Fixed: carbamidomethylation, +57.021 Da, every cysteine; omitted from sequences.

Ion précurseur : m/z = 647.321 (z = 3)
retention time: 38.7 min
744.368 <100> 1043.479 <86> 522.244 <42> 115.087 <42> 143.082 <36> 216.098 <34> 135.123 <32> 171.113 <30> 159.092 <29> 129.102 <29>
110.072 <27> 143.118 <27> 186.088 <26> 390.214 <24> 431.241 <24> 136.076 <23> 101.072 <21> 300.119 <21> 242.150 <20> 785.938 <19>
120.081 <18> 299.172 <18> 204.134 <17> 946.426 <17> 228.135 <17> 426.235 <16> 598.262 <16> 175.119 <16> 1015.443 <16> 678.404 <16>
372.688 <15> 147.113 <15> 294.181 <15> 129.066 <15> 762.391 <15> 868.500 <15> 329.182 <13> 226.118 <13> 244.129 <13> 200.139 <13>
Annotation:
- Imm-Q, 101.072
- Imm-H, 110.072
- a2+, 115.087
- Imm-F, 120.081
- int(AG), 129.066
- y1-H2O+, 129.102
- b2+, 143.082
- int(GI-CO), 143.118
- y1+, 147.113
- int(GI), 171.113
- int(GQ), 186.088
- int(NL-CO), 200.139
- int(TN), 216.098
- b3-H2O+, 226.118
- int(NL), 228.135
- int(LAG), 242.150
- b3+, 244.129
- y2+, 294.181
- int(NLA), 299.172
- int(PSD), 300.119
- int(TNL), 329.182
- y6++, 372.688
- y3+, 431.241
- y9++, 522.244
- int(PSEHF), 598.262
- y6+, 744.368
- y8+, 946.426
- y9+, 1043.479
Leading candidate: AATNLAGIGQPSDPSEHFK
Estimated probability: 90%
Intensity explained: 76%
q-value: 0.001
Cleavage: one end was not made by the enzyme

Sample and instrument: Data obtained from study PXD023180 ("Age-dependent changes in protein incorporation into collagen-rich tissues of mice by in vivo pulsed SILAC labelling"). The origin of the sample is Mus musculus. The peptides come from proteins digested with trypsin. Which fragmentation method? HCD.